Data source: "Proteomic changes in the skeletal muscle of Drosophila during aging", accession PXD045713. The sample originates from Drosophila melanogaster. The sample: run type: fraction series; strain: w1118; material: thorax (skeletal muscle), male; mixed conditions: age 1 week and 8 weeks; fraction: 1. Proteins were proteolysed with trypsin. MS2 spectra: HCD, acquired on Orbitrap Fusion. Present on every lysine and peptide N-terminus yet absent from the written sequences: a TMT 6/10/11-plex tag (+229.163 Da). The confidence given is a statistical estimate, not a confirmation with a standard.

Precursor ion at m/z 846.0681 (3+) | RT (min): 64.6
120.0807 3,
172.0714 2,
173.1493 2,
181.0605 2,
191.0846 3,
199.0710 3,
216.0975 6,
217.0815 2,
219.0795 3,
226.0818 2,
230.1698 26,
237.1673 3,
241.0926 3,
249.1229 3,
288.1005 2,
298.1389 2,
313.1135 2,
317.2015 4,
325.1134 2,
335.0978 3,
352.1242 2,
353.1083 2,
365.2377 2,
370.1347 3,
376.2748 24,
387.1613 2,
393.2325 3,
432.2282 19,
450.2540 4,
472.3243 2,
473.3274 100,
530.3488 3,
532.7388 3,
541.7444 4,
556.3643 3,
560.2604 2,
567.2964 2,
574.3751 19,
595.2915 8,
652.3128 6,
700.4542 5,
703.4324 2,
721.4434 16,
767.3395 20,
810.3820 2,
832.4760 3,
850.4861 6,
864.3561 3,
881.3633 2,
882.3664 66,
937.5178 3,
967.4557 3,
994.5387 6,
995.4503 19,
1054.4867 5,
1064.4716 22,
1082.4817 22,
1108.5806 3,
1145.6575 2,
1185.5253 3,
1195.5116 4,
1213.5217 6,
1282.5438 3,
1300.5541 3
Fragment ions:
- y1 +K, 376.2748
- y2 +P, 473.3274
- y2(2+), 237.1673
- y3 +T, 574.3751
- y4 +F, 721.4434
- y5 +E, 850.4861
- y6 +S, 937.5178
- y7 +G, 994.5387
- y8 +N, 1108.5806
- b1 +S, 317.2015
- b2 +D, 432.2282
- b3 +Y, 595.2915
- b4 +G, 652.3128
- b5 +D, 767.3395
- b6 +D, 882.3664
- b7 +L, 995.4503
- b8 +S, 1082.4817
- b9 +M, 1213.5217
- b10 +S, 1300.5541
- y3-H2O, 556.3643
- y4-H2O, 703.4324
- y5-H2O, 832.4760
- b6-H2O, 864.3561
- b8-H2O, 1064.4716
- b9-H2O, 1195.5116
- b10-H2O, 1282.5438
- a3, 567.2964
- a7, 967.4557
- a8, 1054.4867
- a9, 1185.5253
- int NG, 172.0714
- int SM-CO, 191.0846
- int SE-H2O, 199.0710
- int SQ, 216.0975
- int SE, 217.0815
- int SM, 219.0795
- int FT, 249.1229
- int SQNG, 387.1613
- imm F, 120.0807
- tag ion, 230.1698
Likeliest peptide: SDYGDDLSMSQNGSEFTPK
Match probability: 0.99
Alternative assignments: none close
Elemental formula: C102[13C]8H168N24[15N]2O40S | Precursor error: -0.6 ppm | Explained intensity: 88% | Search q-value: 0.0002 | Measured neutral mass: 2535.182 Da